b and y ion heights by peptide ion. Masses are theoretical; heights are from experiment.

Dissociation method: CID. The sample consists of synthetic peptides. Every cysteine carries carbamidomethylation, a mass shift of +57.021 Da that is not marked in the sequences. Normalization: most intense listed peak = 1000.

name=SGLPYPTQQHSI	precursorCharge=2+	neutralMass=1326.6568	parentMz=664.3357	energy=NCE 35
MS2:
258.145; 10 [b3] / 405.709; 10 [y7++] / 518.261; 120 [b5] / 535.767; 1000 [y9++]
592.309; 70 [y10++] / 598.788; 20 [b11++] / 810.410; 260 [y7] / 973.474; 20 [y8]
1070.526; 90 [y9]

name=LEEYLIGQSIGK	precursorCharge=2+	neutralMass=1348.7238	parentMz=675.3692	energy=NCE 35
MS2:
204.134; 60 [y2] / 243.134; 70 [b2] / 317.218; 40 [y3] / 372.177; 90 [b3]
404.250; 190 [y4] / 532.309; 120 [y5] / 535.240; 110 [b4] / 554.306; 50 [y10++]
589.330; 1000 [y6] / 618.827; 10 [y11++] / 648.324; 340 [b5] / 702.414; 550 [y7]
761.408; 570 [b6] / 815.499; 240 [y8] / 818.429; 100 [b7] / 946.488; 170 [b8]
978.562; 170 [y9] / 1033.520; 80 [b9] / 1107.604; 270 [y10] / 1146.604; 130 [b10]
1203.626; 70 [b11]

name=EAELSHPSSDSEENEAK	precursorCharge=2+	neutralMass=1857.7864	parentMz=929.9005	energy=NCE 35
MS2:
330.130; 20 [b3] / 461.235; 40 [y4] / 530.246; 20 [b5] / 590.278; 40 [y5]
665.281; 70 [y12++] / 667.305; 210 [b6] / 699.786; 20 [b13++] / 708.797; 40 [y13++]
719.321; 10 [y6] / 756.808; 20 [b14++] / 764.357; 10 [b7] / 765.339; 110 [y14++]
806.353; 180 [y7] / 821.329; 50 [b15++] / 829.861; 30 [y15++] / 851.389; 20 [b8]
856.848; 20 [b16++] / 865.379; 70 [y16++] / 921.380; 990 [y8] / 1008.412; 40 [y9]
1053.448; 110 [b10] / 1095.444; 60 [y10] / 1192.496; 1000 [y11] / 1269.523; 30 [b12]
1329.555; 100 [y12] / 1398.566; 50 [b13] / 1416.587; 70 [y13] / 1512.609; 10 [b14]
1641.651; 40 [b15] / 1712.688; 20 [b16]

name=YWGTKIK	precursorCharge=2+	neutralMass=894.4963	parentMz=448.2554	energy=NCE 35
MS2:
147.113; 10 [y1] / 260.197; 20 [y2] / 350.150; 370 [b2] / 366.724; 30 [y6++]
407.171; 10 [b3] / 489.340; 30 [y4] / 546.361; 1000 [y5] / 732.440; 90 [y6]
749.398; 40 [b6]

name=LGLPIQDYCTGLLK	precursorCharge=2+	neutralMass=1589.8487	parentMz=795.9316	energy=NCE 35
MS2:
260.197; 20 [y2] / 430.302; 20 [y4] / 494.334; 20 [b5] / 531.350; 20 [y5]
549.268; 10 [y9++] / 622.392; 20 [b6] / 654.337; 1000 [y11++] / 691.381; 40 [y6]
710.879; 160 [y12++] / 737.419; 30 [b7] / 739.390; 20 [y13++] / 854.444; 60 [y7]
900.483; 10 [b8] / 969.471; 110 [y8] / 1060.513; 10 [b9] / 1097.530; 130 [y9]
1161.561; 30 [b10] / 1210.614; 20 [y10] / 1218.582; 10 [b11] / 1307.666; 110 [y11]
1331.666; 40 [b12] / 1444.750; 30 [b13]

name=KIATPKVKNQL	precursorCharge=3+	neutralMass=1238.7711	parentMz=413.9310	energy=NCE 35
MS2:
132.102; 48 [y1] / 242.186; 48 [b2] / 301.187; 95 [y5++] / 313.223; 48 [b3]
320.213; 48 [b6++] / 365.235; 71 [y6++] / 369.747; 119 [b7++] / 374.203; 24 [y3]
464.285; 24 [y8++] / 490.816; 214 [b9++] / 499.803; 214 [y9++] / 502.298; 95 [y4]
554.846; 143 [b10++] / 556.345; 1000 [y10++] / 601.367; 167 [y5] / 639.419; 24 [b6]

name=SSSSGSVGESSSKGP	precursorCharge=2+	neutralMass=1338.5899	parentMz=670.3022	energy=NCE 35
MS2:
301.187; 20 [y3] / 349.135; 30 [b4] / 388.219; 100 [y4] / 475.251; 140 [y5]
493.189; 30 [b6] / 496.238; 30 [y11++] / 539.754; 110 [y12++] / 562.283; 250 [y6]
583.270; 190 [y13++] / 584.260; 20 [b13++] / 592.257; 190 [b7] / 612.771; 100 [b14++]
626.786; 50 [y14++] / 649.279; 80 [b8] / 691.326; 140 [y7] / 748.347; 1000 [y8]
778.321; 60 [b9] / 847.416; 240 [y9] / 865.353; 50 [b10] / 934.448; 180 [y10]
952.385; 50 [b11] / 991.469; 140 [y11] / 1039.417; 20 [b12] / 1078.501; 140 [y12]
1165.533; 30 [y13]

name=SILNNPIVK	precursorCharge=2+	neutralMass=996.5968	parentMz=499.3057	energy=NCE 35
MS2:
147.113; 30 [y1] / 201.123; 300 [b2] / 228.663; 20 [y4++] / 246.181; 40 [y2]
314.207; 100 [b3] / 399.248; 460 [y7++] / 428.250; 50 [b4] / 456.318; 140 [y4]
542.293; 60 [b5] / 570.361; 130 [y5] / 684.404; 370 [y6] / 752.430; 20 [b7]
797.488; 1000 [y7] / 851.499; 130 [b8]

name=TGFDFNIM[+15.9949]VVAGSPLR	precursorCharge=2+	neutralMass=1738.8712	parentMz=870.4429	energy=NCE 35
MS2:
306.145; 20 [b3] / 385.256; 320 [y3] / 421.172; 80 [b4] / 472.288; 220 [y4]
473.263; 30 [y9++] / 529.309; 680 [y5] / 568.240; 60 [b5] / 600.346; 1000 [y6]
660.361; 40 [y12++] / 682.283; 80 [b6] / 699.415; 510 [y7] / 717.874; 40 [y13++]
791.408; 80 [y14++] / 795.367; 210 [b7] / 798.483; 280 [y8] / 819.919; 40 [y15++]
942.403; 80 [b8] / 945.519; 740 [y9] / 1041.471; 210 [b9] / 1058.603; 290 [y10]
1140.539; 430 [b10] / 1172.646; 370 [y11] / 1211.577; 350 [b11] / 1268.598; 110 [b12]
1319.714; 210 [y12] / 1355.630; 210 [b13] / 1434.741; 90 [y13] / 1565.767; 50 [b15]

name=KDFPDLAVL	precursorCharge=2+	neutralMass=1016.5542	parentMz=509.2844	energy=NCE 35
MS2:
231.170; 100 [y2] / 302.207; 30 [y3] / 391.198; 70 [b3] / 394.203; 70 [b7++]
443.737; 1000 [b8++] / 488.250; 20 [b4] / 627.371; 50 [y6] / 716.361; 70 [b6]
787.398; 320 [b7] / 886.467; 550 [b8]

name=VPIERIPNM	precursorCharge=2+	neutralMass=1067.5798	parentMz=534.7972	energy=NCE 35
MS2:
197.128; 30 [b2] / 310.213; 10 [b3] / 361.154; 180 [y3] / 403.250; 20 [b7++]
436.737; 50 [y7++] / 439.255; 20 [b4] / 460.272; 140 [b8++] / 474.238; 20 [y4]
485.263; 1000 [y8++] / 595.356; 20 [b5] / 630.339; 40 [y5] / 708.440; 200 [b6]
759.382; 90 [y6] / 805.493; 40 [b7] / 872.466; 150 [y7] / 919.536; 40 [b8]
969.519; 30 [y8]

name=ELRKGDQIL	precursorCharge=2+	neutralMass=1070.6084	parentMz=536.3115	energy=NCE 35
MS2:
243.134; 10 [b2] / 245.186; 30 [y2] / 337.198; 10 [y6++] / 350.193; 50 [b6++]
373.245; 30 [y3] / 399.235; 40 [b3] / 414.222; 50 [b7++] / 415.248; 40 [y7++]
470.764; 200 [b8++] / 471.790; 290 [y8++] / 527.330; 1000 [b4] / 545.293; 20 [y5]
584.352; 20 [b5] / 673.388; 20 [y6] / 699.378; 140 [b6] / 827.437; 70 [b7]
829.489; 10 [y7]

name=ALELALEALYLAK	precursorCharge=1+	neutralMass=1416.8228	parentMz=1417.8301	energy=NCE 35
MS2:
494.297; 70 [y4] / 498.292; 110 [b5] / 607.381; 80 [y5] / 611.376; 170 [b6]
678.419; 160 [y6] / 740.419; 170 [b7] / 807.461; 80 [y7] / 811.456; 780 [b8]
920.545; 90 [y8] / 924.540; 740 [b9] / 991.582; 90 [y9] / 1087.603; 1000 [b10]
1104.666; 160 [y10] / 1200.688; 250 [b11] / 1233.709; 40 [y11] / 1271.725; 100 [b12]
1346.793; 10 [y12]

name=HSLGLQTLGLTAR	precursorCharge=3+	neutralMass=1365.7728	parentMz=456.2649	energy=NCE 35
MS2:
175.119; 20 [y1] / 246.156; 60 [y2] / 315.700; 60 [y6++] / 318.677; 40 [b6++]
338.182; 20 [b3] / 347.204; 130 [y3] / 366.224; 40 [y7++] / 369.201; 120 [b7++]
425.743; 560 [b8++] / 430.253; 20 [y8++] / 508.288; 30 [b5] / 510.795; 210 [b10++]
517.309; 1000 [y5] / 561.319; 160 [b11++] / 596.838; 10 [b12++] / 630.393; 50 [y6]
636.346; 40 [b6] / 731.441; 40 [y7] / 737.394; 110 [b7] / 907.500; 10 [b9]